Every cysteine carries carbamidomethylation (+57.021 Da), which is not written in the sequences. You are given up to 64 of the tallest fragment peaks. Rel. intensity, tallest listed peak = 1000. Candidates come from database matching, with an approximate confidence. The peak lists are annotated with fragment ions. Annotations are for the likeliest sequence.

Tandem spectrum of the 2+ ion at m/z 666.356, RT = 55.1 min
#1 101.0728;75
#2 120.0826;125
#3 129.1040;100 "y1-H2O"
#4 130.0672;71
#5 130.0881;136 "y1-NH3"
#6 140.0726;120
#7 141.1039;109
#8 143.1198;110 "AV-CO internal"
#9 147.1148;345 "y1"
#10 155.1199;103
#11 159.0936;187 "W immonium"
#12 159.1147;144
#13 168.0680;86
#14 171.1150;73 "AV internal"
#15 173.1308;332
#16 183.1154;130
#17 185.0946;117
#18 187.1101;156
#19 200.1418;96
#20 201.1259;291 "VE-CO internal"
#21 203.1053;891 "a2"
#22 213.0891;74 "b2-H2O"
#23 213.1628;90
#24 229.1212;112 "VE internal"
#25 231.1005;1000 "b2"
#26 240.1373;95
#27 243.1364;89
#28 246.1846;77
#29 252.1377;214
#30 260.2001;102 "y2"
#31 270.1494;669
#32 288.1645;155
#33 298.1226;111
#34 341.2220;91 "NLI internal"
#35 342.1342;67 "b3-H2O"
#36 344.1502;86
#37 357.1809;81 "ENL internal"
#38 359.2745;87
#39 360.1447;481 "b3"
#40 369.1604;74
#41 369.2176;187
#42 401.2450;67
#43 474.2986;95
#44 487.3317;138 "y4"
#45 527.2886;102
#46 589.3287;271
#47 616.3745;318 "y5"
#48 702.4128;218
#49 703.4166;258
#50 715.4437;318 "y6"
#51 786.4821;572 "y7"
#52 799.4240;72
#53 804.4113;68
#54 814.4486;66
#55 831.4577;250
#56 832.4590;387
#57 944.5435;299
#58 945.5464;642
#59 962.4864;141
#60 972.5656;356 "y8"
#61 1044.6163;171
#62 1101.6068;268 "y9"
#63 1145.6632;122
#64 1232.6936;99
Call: TEEWAVENLIK, confident
Formula: C60H94N14O20; Calculated mass: 1330.6769 Da; Explained intensity: 47%; Cleavages seen: 8 of 10; Protein match: DnaD domain protein (RAK27_15720, A0AAW9JZM0); Location: 341-351; Organism: Carnobacterium maltaromaticum; Measured neutral mass: 1330.697 Da; Stretches of unproven order: T1-E2, N8-L9

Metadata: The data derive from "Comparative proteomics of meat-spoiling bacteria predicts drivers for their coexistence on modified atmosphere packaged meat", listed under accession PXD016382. Sample conditions: material: bacterial cells; medium: meat simulation medium; time: exponential growth phase. Proteins were cut into peptides with trypsin. MS/MS on Q Exactive HF-X, fragmentation by HCD.